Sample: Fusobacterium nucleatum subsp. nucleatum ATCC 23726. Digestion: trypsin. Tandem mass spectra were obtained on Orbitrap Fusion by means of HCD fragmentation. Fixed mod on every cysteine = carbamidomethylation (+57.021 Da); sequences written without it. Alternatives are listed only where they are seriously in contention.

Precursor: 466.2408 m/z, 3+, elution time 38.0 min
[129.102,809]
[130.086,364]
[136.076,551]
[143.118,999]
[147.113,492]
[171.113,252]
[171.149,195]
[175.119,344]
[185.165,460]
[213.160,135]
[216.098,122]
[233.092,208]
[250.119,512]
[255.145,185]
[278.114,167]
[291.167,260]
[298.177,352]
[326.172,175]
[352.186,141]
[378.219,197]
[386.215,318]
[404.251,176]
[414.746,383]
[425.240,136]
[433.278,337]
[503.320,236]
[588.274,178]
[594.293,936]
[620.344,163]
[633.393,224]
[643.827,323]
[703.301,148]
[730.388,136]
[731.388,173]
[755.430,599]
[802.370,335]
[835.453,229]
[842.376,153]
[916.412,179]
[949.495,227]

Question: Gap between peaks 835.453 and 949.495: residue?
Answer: The interval measures 114.042 and matches asparagine (N), residue mass 114.043.

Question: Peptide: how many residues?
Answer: Length: 13 residues.

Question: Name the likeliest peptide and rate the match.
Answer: AVNYNSDSIGTKK, almost certain

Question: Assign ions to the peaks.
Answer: y1-H2O = 129.102; y1-NH3 = 130.086; imm(Y) = 136.076; a2 = 143.118; y1 = 147.113; b2 = 171.113; y4 = 433.278; y6 = 633.393; y7-NH3 = 731.388; y8 = 835.453; y9 = 949.495